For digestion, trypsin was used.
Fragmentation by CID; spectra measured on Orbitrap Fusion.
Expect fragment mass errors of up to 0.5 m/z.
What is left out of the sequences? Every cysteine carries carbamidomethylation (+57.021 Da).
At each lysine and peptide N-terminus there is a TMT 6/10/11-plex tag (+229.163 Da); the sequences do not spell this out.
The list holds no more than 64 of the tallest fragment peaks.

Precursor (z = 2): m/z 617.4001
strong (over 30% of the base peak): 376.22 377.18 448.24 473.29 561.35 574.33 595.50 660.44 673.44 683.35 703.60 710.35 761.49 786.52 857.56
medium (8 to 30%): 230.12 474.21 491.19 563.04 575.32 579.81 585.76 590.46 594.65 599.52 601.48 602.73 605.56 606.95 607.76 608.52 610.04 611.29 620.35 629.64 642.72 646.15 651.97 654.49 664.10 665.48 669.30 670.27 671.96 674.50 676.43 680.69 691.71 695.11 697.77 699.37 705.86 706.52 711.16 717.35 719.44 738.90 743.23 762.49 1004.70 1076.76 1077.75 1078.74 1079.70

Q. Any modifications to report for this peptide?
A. The answer is no.

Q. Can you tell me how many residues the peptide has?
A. Peptide length = 7 residues.

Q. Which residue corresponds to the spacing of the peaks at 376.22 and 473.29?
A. With a residue mass of 97.05, proline (P) matches the gap of 97.07.

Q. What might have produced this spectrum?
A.
1) FALVTPK, 99%

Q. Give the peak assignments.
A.
- y(1), 376.22
- y(2), 473.29
- y(3), 574.33
- y(4), 673.44
- y(5), 786.52
- y(6), 857.56
- b(2), 448.24
- b(3), 561.35
- b(4), 660.44
- b(5), 761.49
- precursor-18(2+), 608.52
- y(2) 13C, 474.21
- y(3) 13C, 575.32
- y(4) 13C, 674.50
- b(5) 13C, 762.49

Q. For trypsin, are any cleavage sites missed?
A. Count: 0.